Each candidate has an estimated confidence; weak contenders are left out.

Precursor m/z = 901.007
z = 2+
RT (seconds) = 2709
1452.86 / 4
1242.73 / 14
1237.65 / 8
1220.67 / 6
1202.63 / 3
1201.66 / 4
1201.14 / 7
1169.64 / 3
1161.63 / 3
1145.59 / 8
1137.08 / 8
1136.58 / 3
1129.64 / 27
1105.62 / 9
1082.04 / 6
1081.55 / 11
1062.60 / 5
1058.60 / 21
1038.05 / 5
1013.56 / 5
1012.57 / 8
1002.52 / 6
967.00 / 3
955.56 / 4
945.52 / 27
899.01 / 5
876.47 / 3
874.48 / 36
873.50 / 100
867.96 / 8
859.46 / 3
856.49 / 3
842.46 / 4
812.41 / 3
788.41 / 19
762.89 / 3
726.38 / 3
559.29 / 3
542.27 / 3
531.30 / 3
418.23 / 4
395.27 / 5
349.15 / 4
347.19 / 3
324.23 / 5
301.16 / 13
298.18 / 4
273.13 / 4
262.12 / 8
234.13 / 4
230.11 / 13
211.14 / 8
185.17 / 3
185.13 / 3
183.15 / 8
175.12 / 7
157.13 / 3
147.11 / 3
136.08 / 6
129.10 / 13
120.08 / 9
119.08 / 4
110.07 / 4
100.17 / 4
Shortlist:
#1 FNSPIIALAPENIVFR | 99%
Matched intensity: 33%
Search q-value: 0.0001
From protein: Pyruvate kinase (MMP1605, Q6LWU9)
Protein positions: 372-387
Species: Methanococcus maripaludis
Measured neutral mass: 1799.999 Da
What each peak is: {"874.48": "y7", "1129.64": "y10", "945.52": "y8", "1058.60": "y9", "1242.73": "y11", "120.08": "F immonium", "262.12": "b2", "175.12": "y1", "324.23": "PII internal", "395.27": "PIIA internal", "1452.86": "y13", "298.18": "SPI internal", "349.15": "b3", "234.13": "a2", "559.29": "b5", "726.38": "b7-NH3", "856.49": "b8"}

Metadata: The study covers Nitratidesulfovibrio vulgaris str. Hildenborough and Methanococcus maripaludis S2. The proteins had been digested by trypsin. Spectra were acquired by HCD fragmentation; the instrument was Orbitrap Exploris 480.